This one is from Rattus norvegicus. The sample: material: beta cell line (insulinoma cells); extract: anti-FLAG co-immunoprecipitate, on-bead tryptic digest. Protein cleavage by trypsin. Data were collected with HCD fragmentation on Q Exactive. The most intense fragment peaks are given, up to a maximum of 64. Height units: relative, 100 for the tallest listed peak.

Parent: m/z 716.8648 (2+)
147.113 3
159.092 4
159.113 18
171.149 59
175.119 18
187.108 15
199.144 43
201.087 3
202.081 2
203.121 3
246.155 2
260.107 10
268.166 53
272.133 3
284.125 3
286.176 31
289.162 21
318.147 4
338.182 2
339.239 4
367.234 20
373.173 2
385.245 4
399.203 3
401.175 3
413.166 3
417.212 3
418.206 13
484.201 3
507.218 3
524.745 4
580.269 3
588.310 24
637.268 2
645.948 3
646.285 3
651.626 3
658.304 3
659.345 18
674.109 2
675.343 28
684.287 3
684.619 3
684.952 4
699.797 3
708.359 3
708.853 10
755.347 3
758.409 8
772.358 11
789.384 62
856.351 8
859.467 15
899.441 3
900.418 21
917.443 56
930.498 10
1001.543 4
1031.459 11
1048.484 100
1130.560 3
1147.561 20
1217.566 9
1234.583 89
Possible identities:
* VVSVMQNSGLENR	99%
Chemical formula: C58H101N19O21S | From protein: Similar to expressed sequence AW413625 (Predicted) (Fam111a, A6I0E1) | Location: 274-286 | Taxon: Rattus norvegicus | Precursor neutral mass: 1431.715 Da
Interpreted peaks: 159.113 internal VS-CO, 171.149 a2, 175.119 y1, 187.108 internal VS, 199.144 b2, 202.081 internal NS, 260.107 internal MQ, 268.166 b3-H2O, 272.133 y2-NH3, 286.176 b3, 289.162 y2, 318.147 internal SVM, 367.234 b4-H2O, 385.245 b4, 401.175 y3-NH3, 418.206 y3, 524.745 y9++, 588.310 y5, 675.343 y6, 772.358 y7-NH3, 789.384 y7, 899.441 y8-H2O, 900.418 y8-NH3, 917.443 y8, 1031.459 y9-NH3, 1048.484 y9, 1147.561 y10, 1217.566 y11-NH3, 1234.583 y11